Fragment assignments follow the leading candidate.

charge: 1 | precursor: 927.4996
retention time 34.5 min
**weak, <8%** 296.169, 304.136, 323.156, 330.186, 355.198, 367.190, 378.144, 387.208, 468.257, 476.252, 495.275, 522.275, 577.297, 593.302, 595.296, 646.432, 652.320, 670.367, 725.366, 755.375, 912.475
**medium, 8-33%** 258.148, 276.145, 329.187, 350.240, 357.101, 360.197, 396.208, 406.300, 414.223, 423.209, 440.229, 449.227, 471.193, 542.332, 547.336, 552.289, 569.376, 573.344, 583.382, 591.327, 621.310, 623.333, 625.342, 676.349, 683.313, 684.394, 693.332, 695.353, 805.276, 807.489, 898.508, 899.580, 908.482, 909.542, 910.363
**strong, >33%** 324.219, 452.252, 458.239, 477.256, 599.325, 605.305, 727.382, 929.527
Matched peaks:
y4: 452.252
y5 +F: 599.325
y6 +A: 670.367
y7 +G: 727.382
b3 +TVG: 258.148
b4 +A: 329.187
b5 +F: 476.252
b6 +F: 623.333
b5-H2O: 458.239
b6-H2O: 605.305
b7-H2O: 676.349
internal GAFF: 423.209
Candidate: TVGAFFASK (99%)
Mass error: +6.6 ppm
Share of listed intensity explained: 36%
Bond coverage: 5 of 8
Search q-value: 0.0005
Measured neutral mass: 926.492 Da
Residues whose order the peaks leave open: T1-V2, A7-K9

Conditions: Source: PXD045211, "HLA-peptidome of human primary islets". Sample from Homo sapiens. Sample details: material: pancreatic islets; clinical group: non-diabetic donor; treatment: none (untreated); extract: HLA class I-bound peptides (W6/32 immunoprecipitation). The peptides under study were measured in the absence of a protease digestion step. MS instrument: timsTOF SCP.